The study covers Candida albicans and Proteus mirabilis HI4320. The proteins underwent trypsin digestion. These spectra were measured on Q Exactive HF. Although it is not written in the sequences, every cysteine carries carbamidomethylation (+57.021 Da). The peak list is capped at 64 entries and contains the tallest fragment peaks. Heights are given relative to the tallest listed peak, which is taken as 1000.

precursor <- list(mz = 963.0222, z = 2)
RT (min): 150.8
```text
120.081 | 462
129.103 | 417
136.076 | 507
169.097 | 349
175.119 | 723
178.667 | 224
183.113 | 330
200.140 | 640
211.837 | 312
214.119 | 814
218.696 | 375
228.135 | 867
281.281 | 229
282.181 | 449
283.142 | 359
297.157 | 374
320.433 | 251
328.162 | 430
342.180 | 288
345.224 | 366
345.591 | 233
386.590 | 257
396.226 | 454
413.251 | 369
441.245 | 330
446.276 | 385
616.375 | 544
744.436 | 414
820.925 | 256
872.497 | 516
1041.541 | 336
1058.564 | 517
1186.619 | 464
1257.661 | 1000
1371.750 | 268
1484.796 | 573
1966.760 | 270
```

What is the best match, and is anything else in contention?
1. GGVNINIAQWQQGLTGLR (0.99)

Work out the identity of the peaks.
175.12: y1
200.14: internal NI-CO
214.12: b3
228.14: internal NI
328.16: b4
342.18: internal NIN
345.22: y3
413.25: a5
441.25: b5
446.28: y4
616.38: y6
744.44: y7
872.50: y8
1041.54: y9-NH3
1058.56: y9
1186.62: y10
1257.66: y11
1484.80: y13

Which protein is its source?
Exported protein (PMI1182, B4ETR3, Proteus mirabilis), residues 284 to 301.

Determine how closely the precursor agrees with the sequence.
Against the calculated m/z of 963.0212, the error is +1.0 ppm.